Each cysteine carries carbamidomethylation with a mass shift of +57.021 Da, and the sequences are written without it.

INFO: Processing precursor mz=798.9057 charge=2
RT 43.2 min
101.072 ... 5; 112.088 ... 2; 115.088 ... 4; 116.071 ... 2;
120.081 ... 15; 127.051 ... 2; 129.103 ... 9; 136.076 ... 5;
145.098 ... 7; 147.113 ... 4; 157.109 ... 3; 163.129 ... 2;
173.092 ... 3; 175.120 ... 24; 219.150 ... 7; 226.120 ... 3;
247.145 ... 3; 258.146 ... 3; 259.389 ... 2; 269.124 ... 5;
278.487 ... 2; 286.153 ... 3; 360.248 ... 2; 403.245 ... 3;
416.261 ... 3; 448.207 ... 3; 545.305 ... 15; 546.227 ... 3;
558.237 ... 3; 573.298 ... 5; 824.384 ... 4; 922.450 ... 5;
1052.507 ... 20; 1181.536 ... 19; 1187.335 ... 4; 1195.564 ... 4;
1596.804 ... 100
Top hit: VFREEIYDEIQR (90%)
PTMs: none | Formula: C71H109N19O23 | Share of listed intensity explained: 74% | Source protein: Translational regulator CsrA (csrA, A0AA87NUD1) | Order not fixed by the main ion series: V1-F2, E4-D8, I10-Q11
Assignments: p = 1596.804; y1 = 175.120; b8 = 1052.507; b9 = 1181.536; y4 = 545.305; imm F = 120.081; a2 = 219.150; imm Q = 101.072; imm Y = 136.076; b2 = 247.145; y3 = 416.261; y1-H2O = 157.109; b3 = 403.245; y2-NH3 = 286.153; imm R-NH3 = 112.088

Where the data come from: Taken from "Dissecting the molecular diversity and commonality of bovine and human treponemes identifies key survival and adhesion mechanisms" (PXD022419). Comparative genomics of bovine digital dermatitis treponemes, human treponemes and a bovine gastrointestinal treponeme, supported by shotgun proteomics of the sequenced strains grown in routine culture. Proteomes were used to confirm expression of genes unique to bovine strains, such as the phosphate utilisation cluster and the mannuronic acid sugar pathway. The proteins underwent trypsin digestion. Instrument: Q Exactive.